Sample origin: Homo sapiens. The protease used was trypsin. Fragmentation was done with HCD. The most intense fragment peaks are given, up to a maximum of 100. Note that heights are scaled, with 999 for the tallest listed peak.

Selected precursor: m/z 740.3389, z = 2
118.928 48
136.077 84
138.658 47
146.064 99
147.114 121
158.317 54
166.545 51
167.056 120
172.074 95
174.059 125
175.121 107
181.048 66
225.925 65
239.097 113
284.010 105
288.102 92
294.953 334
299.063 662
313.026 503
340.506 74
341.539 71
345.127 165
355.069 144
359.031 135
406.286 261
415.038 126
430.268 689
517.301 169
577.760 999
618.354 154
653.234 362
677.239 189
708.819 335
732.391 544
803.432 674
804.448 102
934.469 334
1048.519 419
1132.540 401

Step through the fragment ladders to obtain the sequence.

Neutral precursor mass: 1478.663 Da, from m/z 740.3389 at charge 2+.

y series, read from the C-terminus, beginning at water plus a proton (19.018):
y1 147.114: +128.096 = K
y? 430.268: +283.154 = an unread stretch
y? 517.301: +87.033 = S
y? 618.354: +101.053 = T
y? 732.391: +114.037 = N
y? 803.432: +71.041 = A
y? 934.469: +131.037 = M
y? 1048.519: +114.050 = N
Beyond the last y ion, up to the whole peptide (MH+): 431.15 = an unread stretch

Take a proton (1.007) as the start and read the b series from the N-terminus:
b1 174.059: +173.052 = M with the terminal +42.01
b2 288.102: +114.043 = N
b3 345.127: +57.025 = G
b? 677.239: +332.112 = an unread stretch

From b 345.127, y 1048.519 and the neutral mass: 87.03 = S

Partial sequence: [+42.0106]-MNGSNMANTS[gap 283.154]K.

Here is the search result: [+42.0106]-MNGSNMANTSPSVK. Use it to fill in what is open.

PSV accounts for the 283.154 gap (calc. 283.153).
Whole peptide: calculated 1478.649 Da, measured 1478.663.

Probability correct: 99%
What each peak is: 147.114: y1, 430.268: y4, 517.301: y5, 618.354: y6, 732.391: y7, 803.432: y8, 934.469: y9, 1048.519: y10, 174.059: b1, 288.102: b2, 345.127: b3, 677.239: b6, 146.064: a1, 172.074: internal NG